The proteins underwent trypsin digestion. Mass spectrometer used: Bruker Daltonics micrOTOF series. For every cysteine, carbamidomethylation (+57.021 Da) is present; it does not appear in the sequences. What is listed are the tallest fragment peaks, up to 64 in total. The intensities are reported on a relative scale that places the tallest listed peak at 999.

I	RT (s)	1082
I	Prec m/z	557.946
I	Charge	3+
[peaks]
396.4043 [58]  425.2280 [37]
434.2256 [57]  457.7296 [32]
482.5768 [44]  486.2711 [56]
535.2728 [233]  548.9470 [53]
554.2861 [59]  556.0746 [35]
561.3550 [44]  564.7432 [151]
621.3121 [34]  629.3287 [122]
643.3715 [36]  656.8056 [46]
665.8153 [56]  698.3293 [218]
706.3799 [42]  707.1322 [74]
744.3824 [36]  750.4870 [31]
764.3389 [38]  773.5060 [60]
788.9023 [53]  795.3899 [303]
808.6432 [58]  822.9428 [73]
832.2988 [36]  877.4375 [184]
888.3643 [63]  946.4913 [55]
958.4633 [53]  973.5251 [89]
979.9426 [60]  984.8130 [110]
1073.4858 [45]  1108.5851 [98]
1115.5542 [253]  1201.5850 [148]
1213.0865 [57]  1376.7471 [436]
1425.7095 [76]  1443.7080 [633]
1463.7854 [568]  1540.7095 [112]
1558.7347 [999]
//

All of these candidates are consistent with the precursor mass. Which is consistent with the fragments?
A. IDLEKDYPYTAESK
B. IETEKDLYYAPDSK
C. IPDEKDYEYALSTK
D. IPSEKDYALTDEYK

Choose A, IDLEKDYPYTAESK.

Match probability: 0.99
Peaks accounted for: {"434.23": "y4", "535.27": "y5", "656.81": "y11-H2O 2+", "665.82": "y11 2+", "698.33": "y6", "795.39": "y7", "877.44": "b7", "958.46": "y8", "1073.49": "y9", "1201.59": "y10", "1425.71": "y12-H2O", "1443.71": "y12", "1540.71": "y13-H2O", "1558.73": "y13"}